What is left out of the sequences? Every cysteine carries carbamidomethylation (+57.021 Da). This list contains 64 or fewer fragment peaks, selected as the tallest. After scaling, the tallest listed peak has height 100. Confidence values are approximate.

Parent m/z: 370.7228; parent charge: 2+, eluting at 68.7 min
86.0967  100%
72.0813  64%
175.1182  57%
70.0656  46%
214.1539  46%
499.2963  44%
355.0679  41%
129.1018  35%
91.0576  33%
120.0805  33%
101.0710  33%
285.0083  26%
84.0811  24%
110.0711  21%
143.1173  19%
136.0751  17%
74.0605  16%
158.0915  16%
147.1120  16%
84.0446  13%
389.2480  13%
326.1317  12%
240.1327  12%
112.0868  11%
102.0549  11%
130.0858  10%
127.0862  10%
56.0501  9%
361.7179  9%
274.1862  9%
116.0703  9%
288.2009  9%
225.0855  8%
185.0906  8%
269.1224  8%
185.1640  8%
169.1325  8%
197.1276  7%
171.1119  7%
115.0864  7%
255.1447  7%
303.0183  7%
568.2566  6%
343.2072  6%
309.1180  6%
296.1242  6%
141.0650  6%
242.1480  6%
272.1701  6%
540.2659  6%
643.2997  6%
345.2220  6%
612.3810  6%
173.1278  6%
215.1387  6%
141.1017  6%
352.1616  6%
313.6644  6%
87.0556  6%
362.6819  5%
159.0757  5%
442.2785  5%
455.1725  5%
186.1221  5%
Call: QGLAPVR - more likely than not, 70% / QLGAPVR - less likely, 25%
These differ by one swap of neighbours.
Precursor neutral mass: 739.431 Da
Labelled peaks under the best match:
70.07	imm P
72.08	imm V
84.04	imm Q-NH3
86.10	imm L/I
101.07	a1
112.09	imm R-NH3
158.09	a2
175.12	y1
242.15	int GLA
274.19	y2
361.72	precursor-H2O^2
442.28	y4
612.38	y6

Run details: Conditions of this sample: organism: Synechococcus; treatment: cyanophage infection. Cleaved with trypsin. Note that the data were acquired on Q Exactive with HCD fragmentation.